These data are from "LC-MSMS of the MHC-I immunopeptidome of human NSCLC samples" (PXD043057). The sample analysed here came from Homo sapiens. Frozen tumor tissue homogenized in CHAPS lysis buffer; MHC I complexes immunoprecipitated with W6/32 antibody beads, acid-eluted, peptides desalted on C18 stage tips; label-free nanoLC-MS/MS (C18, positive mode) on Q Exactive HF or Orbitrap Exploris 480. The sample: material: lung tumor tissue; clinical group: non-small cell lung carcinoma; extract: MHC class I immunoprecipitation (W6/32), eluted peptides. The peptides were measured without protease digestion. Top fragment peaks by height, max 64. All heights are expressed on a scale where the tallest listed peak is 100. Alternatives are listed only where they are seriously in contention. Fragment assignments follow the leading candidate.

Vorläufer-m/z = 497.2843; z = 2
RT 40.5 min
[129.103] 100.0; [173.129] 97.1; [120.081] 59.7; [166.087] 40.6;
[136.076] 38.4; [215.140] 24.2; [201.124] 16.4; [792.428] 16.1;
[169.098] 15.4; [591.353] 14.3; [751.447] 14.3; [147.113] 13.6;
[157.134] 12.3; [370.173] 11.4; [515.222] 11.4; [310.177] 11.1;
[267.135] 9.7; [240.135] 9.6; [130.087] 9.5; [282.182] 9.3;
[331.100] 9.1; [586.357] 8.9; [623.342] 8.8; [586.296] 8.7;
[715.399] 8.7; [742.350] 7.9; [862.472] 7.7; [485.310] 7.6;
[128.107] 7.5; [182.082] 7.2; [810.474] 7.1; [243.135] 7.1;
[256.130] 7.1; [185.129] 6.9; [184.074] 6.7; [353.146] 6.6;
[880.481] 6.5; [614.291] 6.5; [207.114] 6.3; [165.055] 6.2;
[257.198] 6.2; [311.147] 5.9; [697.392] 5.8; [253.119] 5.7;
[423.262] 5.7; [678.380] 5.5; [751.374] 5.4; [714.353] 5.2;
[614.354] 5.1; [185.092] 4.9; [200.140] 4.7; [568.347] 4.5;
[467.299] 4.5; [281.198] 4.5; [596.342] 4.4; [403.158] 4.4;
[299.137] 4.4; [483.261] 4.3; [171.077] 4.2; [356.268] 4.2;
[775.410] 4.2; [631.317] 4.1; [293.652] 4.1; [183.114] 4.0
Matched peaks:
166.09 y1
267.14 y2
623.34 y5
880.48 y7
243.14 b2
862.47 y7-H2O
810.47 b7-H2O
215.14 a2
356.27 KKV internal
485.31 EKKV internal
120.08 imm F
Sequence: LEKKVETF - medium, 80%; KKVEEVVY - very low, 15%
The fragments do not clearly separate these candidates.
Observed mass: 992.554 Da